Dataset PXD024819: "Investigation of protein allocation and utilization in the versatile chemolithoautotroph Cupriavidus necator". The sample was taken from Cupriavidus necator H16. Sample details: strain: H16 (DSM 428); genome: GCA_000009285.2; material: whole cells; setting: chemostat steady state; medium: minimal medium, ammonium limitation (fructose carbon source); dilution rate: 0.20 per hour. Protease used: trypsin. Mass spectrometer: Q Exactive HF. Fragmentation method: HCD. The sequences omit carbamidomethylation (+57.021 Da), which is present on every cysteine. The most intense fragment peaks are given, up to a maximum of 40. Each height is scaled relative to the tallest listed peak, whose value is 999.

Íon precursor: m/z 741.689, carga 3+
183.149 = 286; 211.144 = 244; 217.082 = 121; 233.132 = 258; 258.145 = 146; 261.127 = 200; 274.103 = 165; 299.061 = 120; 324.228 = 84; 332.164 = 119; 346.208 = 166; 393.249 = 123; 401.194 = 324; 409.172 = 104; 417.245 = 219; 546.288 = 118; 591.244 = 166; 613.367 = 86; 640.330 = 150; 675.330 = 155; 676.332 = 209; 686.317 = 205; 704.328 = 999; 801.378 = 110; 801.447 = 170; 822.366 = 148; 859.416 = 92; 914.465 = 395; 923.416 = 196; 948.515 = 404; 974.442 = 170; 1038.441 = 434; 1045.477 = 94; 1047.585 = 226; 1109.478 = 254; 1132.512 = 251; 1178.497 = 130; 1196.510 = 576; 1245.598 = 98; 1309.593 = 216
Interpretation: M[+15.9949]LADSGLPIISADTM[+15.9949]EEAAQK
Assignment confidence: secure, 99%
Mods: oxidation on M1 and oxidation on M15 | Formula: C92H155N23O36S2 | Calculated mass: 2222.0447 Da | Share of listed intensity explained: 82% | Taxon: Cupriavidus necator | Neutral mass: 2222.045 Da | Stretches of unproven order: M1-L2, D4-G6, A19-K21
Matched peaks: internal-LP-CO = 183.149, internal-LP = 211.144, internal-DT = 217.082, a2+ = 233.132, y2-NH3+ = 258.145, b2+ = 261.127, internal-ADS = 274.103, internal-LPI = 324.228, b3+ = 332.164, y3+ = 346.208, y4+ = 417.245, y5+ = 546.288, b6+ = 591.244, b7-CH4SO+ = 640.330, y6+ = 675.330, a7+ = 676.332, b7-H2O+ = 686.317, b7+ = 704.328, b8+ = 801.378, y7+ = 822.366, y8-CH4SO+ = 859.416, b9+ = 914.465, y8+ = 923.416, y9-CH4SO+ = 974.442, y9+ = 1038.441, y10-CH4SO+ = 1045.477, y10+ = 1109.478, y11-CH4SO+ = 1132.512, y11-H2O+ = 1178.497, y11+ = 1196.510, y12-CH4SO+ = 1245.598, y12+ = 1309.593